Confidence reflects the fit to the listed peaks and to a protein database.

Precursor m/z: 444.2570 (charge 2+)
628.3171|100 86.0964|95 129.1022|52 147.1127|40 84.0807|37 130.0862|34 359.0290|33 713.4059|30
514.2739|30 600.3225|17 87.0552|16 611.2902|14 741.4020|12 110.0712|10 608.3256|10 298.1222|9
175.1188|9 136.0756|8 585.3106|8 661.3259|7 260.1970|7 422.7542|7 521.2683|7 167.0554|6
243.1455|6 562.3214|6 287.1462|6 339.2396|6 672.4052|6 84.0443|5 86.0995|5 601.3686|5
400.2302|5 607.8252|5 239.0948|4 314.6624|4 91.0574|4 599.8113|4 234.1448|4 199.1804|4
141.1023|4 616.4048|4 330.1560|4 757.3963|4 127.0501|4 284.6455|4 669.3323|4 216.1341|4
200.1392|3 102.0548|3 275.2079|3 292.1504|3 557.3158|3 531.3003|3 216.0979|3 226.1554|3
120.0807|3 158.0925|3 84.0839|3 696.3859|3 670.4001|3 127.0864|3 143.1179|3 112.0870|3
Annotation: immonium K-17 = 84.0807 | immonium L/I = 86.0964 | immonium N = 87.0552 | immonium R-17 = 112.0870 | y1-18 = 129.1022 | y1-17 = 130.0862 | y1 = 147.1127 | b2 = 243.1455 | y2 = 260.1970 | b5^2 = 314.6624 | b4 = 514.2739 | a5 = 600.3225 | b5-17 = 611.2902 | b5 = 628.3171 | a6 = 713.4059 | b6 = 741.4020
Top hit: KNRN(deam)NLK
Confidence in the match: 70%
Competing matches: KN(deam)RNNLK (15%); KNRNN(deam)LK (15%)
The peaks do not settle the modification site.
Measured neutral mass: 886.499 Da

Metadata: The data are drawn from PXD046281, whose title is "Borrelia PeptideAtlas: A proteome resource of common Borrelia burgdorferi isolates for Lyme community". Sample: Borreliella burgdorferi.